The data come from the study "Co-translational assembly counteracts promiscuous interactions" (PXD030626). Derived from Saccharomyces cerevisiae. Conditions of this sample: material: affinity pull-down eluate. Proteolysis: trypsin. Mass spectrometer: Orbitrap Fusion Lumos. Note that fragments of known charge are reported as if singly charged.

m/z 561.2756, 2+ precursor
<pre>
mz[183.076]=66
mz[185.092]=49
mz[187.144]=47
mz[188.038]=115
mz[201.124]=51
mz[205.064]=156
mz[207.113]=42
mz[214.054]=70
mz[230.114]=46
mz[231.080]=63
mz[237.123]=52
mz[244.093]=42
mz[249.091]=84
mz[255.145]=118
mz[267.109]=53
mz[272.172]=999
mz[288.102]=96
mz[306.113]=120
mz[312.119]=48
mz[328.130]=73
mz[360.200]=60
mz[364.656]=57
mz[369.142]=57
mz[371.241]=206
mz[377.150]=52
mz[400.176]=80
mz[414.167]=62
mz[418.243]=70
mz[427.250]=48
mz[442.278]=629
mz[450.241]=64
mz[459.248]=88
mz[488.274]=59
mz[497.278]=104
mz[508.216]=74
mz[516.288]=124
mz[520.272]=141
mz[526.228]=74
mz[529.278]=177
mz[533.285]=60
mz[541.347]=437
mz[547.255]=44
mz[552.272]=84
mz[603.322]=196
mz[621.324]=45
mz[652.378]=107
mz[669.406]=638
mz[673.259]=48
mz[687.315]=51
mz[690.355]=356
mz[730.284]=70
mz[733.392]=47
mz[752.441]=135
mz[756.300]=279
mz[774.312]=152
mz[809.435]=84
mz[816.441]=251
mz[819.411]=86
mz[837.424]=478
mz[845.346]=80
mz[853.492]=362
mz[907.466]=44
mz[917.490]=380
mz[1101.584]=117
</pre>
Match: GM[+15.9949]TM[+15.9949]QVAVPR
Certainty: 99%
Modifications: oxidation on M2 and oxidation on M4
Calculated monoisotopic mass: 1120.5369 Da
Intensity explained: 58%
Bonds covered: 7 of 9
From protein: Fatty acid synthase subunit beta (FAS1, P07149)
Location: 1835-1844
Precursor neutral mass: 1120.537 Da
Residues the ladder does not order: G1-M2, P9-R10
Identified fragments: b2 205.064; int M[+15.9949]T-H2O 231.080; int M[+15.9949]T 249.091; y2-NH3 255.145; y2 272.172; b3-H2O 288.102; b3 306.113; y3 371.241; int TM[+15.9949]Q 377.150; y8-CH4SO²⁺ 427.250; y4 442.278; y8-H2O²⁺ 450.241; y8²⁺ 459.248; p-CH4SO²⁺ 529.278; y5 541.347; p-H2O²⁺ 552.272; y6-NH3 652.378; y6 669.406; b7-CH4SO 687.315; y7-CH4SO 752.441; y7 816.441; y8-CH4SO 853.492; y8 917.490